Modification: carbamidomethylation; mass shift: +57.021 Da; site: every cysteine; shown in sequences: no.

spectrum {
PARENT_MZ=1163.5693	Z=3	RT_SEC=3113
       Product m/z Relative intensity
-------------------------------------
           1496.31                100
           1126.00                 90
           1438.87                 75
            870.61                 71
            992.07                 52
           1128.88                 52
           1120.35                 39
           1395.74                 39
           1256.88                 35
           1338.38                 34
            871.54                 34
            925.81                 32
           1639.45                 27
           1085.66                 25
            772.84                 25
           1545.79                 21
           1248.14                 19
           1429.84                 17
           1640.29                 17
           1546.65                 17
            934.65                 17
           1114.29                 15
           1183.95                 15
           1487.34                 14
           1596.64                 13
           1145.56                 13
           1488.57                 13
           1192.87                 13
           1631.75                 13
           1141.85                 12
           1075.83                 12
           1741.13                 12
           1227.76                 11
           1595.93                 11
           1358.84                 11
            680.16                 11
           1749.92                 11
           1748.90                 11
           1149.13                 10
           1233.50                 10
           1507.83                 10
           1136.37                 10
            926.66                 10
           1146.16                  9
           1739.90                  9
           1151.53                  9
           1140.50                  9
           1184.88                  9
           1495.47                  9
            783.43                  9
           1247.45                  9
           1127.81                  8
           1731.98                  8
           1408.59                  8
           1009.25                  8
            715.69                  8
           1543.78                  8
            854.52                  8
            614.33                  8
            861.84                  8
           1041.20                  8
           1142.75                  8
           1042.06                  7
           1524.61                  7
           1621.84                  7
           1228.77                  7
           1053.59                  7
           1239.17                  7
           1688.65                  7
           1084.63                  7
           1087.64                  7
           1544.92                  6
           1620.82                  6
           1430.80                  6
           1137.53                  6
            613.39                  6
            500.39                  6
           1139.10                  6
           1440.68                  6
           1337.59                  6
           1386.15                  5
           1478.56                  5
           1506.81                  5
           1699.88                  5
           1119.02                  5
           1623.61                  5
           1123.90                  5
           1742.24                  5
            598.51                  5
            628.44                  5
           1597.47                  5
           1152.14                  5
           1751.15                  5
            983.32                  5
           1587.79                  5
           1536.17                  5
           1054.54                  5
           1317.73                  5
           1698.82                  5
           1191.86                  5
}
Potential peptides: {"IPSTVDSNYQQSSVN(deam)QPVNAMSSQAANARPTPK": "uncertain, 50%", "IPSTVDSNYQQSSVNQPVN(deam)AMSSQAANARPTPK": "outside chance, 25%", "IPSTVDSNYQQSSVNQ(deam)PVNAMSSQAANARPTPK": "outside chance, 10%"}
The site of the modification is ambiguous.
Species: Mus musculus
Peak identities under the best match:
598.51 y5
783.43 y7
854.52 y8
1053.59 y10
1140.50 y11
1227.76 y12
614.33 y12^2
1358.84 y13
680.16 y13^2
715.69 y14^2
1543.78 y15
1739.90 y17
870.61 y17^2
934.65 y18^2
992.07 y19^2
1128.88 y22^2
1192.87 y23^2
1256.88 y24^2
1338.38 y25^2
1438.87 y27^2
1496.31 y28^2
1545.79 y29^2
1596.64 y30^2
1126.00 y32^3
613.39 b6
1233.50 b11
1506.81 b14
1621.84 b15
1487.34 y28-18^2
925.81 y9 or y18-18^2
1429.84 y14 or y27-18^2
1054.54 y10 13C
1228.77 y12 13C
1544.92 y15 13C

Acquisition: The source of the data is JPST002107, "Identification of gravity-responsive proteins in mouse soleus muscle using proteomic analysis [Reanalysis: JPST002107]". Species: Mus musculus. Enzymatic digestion was performed using trypsin. Mass spectrometer LTQ Orbitrap Elite, fragmentation CID. Expect fragment mass errors of up to 0.5 m/z.